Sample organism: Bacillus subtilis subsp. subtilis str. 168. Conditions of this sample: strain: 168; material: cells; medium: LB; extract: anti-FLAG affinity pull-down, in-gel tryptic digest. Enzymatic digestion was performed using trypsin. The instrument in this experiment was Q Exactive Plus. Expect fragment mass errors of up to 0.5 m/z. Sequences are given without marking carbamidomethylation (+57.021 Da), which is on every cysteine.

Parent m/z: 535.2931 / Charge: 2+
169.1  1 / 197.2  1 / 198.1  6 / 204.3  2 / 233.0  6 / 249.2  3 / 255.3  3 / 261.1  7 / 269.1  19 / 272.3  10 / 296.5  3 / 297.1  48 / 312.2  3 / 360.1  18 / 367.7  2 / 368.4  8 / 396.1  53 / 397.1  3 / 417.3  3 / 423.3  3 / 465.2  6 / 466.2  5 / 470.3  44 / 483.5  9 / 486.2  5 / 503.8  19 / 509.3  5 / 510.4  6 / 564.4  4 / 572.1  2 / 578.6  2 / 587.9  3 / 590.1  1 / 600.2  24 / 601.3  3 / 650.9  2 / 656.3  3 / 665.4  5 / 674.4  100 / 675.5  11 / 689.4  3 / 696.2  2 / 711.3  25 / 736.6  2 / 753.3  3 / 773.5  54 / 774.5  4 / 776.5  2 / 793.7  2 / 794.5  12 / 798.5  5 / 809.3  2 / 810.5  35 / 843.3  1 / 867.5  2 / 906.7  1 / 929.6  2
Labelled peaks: y2 +PR (272.3), y4 +PT (470.3), y6 +FG (674.4), y7 +V (773.5), y9 +GV (929.6), b3 +[+26.0157]-GGG (198.1), b4 +V (297.1), b5 +V (396.1), b7 +FG (600.2), b9 +PT (798.5), y5-H2O (509.3), y5-NH3 (510.4), y6-H2O (656.3), a4 (269.1), a10 (867.5), b5 isotope (397.1), b7 isotope (601.3), y6 isotope (675.5), y7 isotope (774.5)
Candidate: [+26.0157]-GGGVVFGPTPR
Match confidence: very likely, 90%
Modifications: an acetaldehyde adduct on the N-terminus; Calculated monoisotopic mass: 1068.5716 Da; Share of listed intensity explained: 65%; Bond coverage: 6 of 10; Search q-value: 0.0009; Protein match: Large ribosomal subunit protein uL4 (rplD, P42921); Position in protein: 85-95; Taxon: Bacillus subtilis; Precursor neutral mass: 1068.572 Da; Residues the ladder does not order: G1-G2, F6-G7, P8-T9, P10-R11